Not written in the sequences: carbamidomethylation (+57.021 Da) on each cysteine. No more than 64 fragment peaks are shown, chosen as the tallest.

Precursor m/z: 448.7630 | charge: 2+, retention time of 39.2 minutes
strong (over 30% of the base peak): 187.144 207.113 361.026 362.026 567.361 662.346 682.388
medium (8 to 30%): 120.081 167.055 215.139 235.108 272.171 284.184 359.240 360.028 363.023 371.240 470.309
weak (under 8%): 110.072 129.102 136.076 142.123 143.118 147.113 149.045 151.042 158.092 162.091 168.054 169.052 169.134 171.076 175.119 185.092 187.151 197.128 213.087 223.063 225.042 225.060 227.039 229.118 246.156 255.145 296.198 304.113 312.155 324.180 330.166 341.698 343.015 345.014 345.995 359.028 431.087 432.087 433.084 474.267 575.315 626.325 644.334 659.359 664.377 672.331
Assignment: TIDPVVPR, near certain
Formula: C40H69N11O12
Monoisotopic mass: 895.5127 Da
Share of listed intensity explained: 46%
From protein: glutamate--tRNA ligase (A0A0F7SPM3)
Protein's organism: Phaffia rhodozyma
Observed mass: 895.511 Da
Order taken from the database: T1-I2
Peak annotations:
175.119 → y1+
272.171 → y2+
371.240 → y3+
470.309 → y4+
567.361 → y5+
284.184 → y5++
682.388 → y6+
341.698 → y6++
215.139 → b2+
330.166 → b3+
158.092 → y1-NH3+
255.145 → y2-NH3+
664.377 → y6-H2O+
197.128 → b2-H2O+
312.155 → b3-H2O+
187.144 → a2+
185.092 → int DP-CO
213.087 → int DP
229.118 → int ID
296.198 → int PVV

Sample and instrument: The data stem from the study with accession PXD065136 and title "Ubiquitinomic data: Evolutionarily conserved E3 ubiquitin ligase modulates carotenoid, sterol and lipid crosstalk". Derived from Phaffia rhodozyma. Sample conditions: strain: CBS 6938; material: cells; time: 12 h culture; extract: K-ε-GG ubiquitin remnant peptide enrichment. The digesting enzyme was trypsin. Acquired on Q Exactive HF-X with HCD.